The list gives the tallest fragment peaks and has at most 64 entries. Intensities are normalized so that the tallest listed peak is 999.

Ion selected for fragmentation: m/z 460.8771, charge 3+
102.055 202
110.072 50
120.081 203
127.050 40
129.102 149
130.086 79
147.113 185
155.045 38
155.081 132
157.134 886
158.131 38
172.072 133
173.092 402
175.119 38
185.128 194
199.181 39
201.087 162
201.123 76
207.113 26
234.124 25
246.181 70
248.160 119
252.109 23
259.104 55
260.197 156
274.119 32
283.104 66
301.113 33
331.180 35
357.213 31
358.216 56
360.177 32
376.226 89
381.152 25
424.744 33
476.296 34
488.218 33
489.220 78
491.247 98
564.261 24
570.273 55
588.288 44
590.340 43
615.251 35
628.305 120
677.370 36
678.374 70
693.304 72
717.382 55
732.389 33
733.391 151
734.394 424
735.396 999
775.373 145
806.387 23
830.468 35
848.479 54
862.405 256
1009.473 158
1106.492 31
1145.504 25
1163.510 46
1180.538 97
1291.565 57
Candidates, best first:
1. AEGNFSFHNETK 99%
Calculated monoisotopic mass: 1379.6106 Da
Precursor mass error: -0.8 ppm
Explained intensity: 37%
Backbone bonds with an ion: 8 of 11
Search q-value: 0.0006
Protein: Uncharacterized protein (NVIE_000620, A0A060HFU0)
Protein positions: 35-46
Species: Nitrososphaera viennensis
Order taken from the database: A1-E2, G3-N4, N9-E10
Assignments:
102.055 202 immonium E
110.072 50 immonium H
120.081 203 immonium F
127.050 40 ?
129.102 149 y1-H2O+
130.086 79 y1-NH3+
147.113 185 y1+
155.045 38 ?
155.081 132 ?
157.134 886 ?
158.131 38 ?
172.072 133 ?
173.092 402 a2+
175.119 38 ?
185.128 194 ?
199.181 39 ?
201.087 162 b2+
201.123 76 ?
207.113 26 ?
234.124 25 ?
246.181 70 ?
248.160 119 y2+
252.109 23 ?
259.104 55 ?
260.197 156 ?
274.119 32 ?
283.104 66 int(EGN-H2O)
301.113 33 int(EGN)
331.180 35 ?
357.213 31 ?
358.216 56 ?
360.177 32 y3-NH3+
376.226 89 ?
381.152 25 int(HNE)
424.744 33 ?
476.296 34 ?
488.218 33 ?
489.220 78 ?
491.247 98 y4+
564.261 24 ?
570.273 55 ?
588.288 44 ?
590.340 43 ?
615.251 35 ?
628.305 120 y5+
677.370 36 ?
678.374 70 ?
693.304 72 ?
717.382 55 ?
732.389 33 ?
733.391 151 ?
734.394 424 ?
735.396 999 ?
775.373 145 y6+
806.387 23 ?
830.468 35 ?
848.479 54 ?
862.405 256 y7+
1009.473 158 y8+
1106.492 31 y9-NH3+
1145.504 25 ?
1163.510 46 y10-NH3+
1180.538 97 y10+
1291.565 57 y11-H2O+

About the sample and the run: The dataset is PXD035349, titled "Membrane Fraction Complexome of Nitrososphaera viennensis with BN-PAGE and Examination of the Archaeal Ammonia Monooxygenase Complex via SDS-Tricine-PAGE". The sample is from Nitrososphaera viennensis EN76. The study characterises the membrane protein complexes of the ammonia-oxidizing archaeon Nitrososphaera viennensis to determine the subunit composition of the ammonia monooxygenase (AMO) complex. Membrane proteins from bioreactor-grown cells were separated by blue native PAGE, and gel bands were analysed by proteomics. The main AMO band was further resolved by SDS-Tricine-PAGE, and an AmoC band was digested with trypsin, chymotrypsin or GluC to distinguish AmoC homologs. Sample conditions: strain: EN76; material: membrane fraction; medium: freshwater medium with ammonium chloride and pyruvate; setting: continuous bioreactor culture; extract: n-dodecyl-beta-D-maltoside solubilised membrane proteins, gel bands. Cleaved with trypsin. Note that the instrument was Q Exactive HF. Processing: isotope clusters collapsed and converted to charge 1; other peaks left as measured.